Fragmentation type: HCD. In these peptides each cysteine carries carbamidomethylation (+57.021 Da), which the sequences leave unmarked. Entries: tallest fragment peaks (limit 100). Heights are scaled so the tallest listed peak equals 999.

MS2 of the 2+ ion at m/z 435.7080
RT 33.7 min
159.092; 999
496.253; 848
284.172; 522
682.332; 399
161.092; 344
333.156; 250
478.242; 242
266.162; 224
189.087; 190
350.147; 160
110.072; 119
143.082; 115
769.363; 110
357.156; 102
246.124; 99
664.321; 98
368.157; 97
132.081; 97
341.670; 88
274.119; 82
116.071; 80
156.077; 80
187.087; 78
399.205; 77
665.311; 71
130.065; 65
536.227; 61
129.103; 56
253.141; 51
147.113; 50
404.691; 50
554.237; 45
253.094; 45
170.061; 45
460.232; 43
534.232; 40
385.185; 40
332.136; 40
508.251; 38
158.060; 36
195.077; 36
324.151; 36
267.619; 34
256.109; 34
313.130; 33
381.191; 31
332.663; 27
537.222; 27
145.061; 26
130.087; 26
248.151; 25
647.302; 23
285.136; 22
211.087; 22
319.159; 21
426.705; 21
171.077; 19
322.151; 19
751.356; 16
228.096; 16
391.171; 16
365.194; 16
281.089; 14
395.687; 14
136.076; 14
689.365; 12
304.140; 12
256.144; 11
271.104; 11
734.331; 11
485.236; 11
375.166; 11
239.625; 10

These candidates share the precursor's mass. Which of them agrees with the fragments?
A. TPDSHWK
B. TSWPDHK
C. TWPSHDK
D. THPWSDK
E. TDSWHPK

B: TSWPDHK.

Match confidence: almost certain
Annotation: 147.113 y1 +K, 284.172 y2 +H, 496.253 y4 +PD, 682.332 y5 +W, 341.670 y5++, 769.363 y6 +S, 385.185 y6++, 189.087 b2 +TS, 375.166 b3 +W, 129.103 y1-H2O, 130.087 y1-NH3, 266.162 y2-H2O, 381.191 y3-H2O, 478.242 y4-H2O, 239.625 y4-H2O++, 664.321 y5-H2O, 665.311 y5-NH3, 332.663 y5-H2O++, 333.156 y5-NH3++, 751.356 y6-H2O, 171.077 b2-H2O, 357.156 b3-H2O, 161.092 a2, 426.705 precursor-H2O++, 246.124 internal-SW-CO, 253.094 internal-DH, 256.109 internal-SW-H2O, 274.119 internal-SW, 350.147 internal-PDH, 536.227 internal-WPDH, 110.072 H immonium, 159.092 W immonium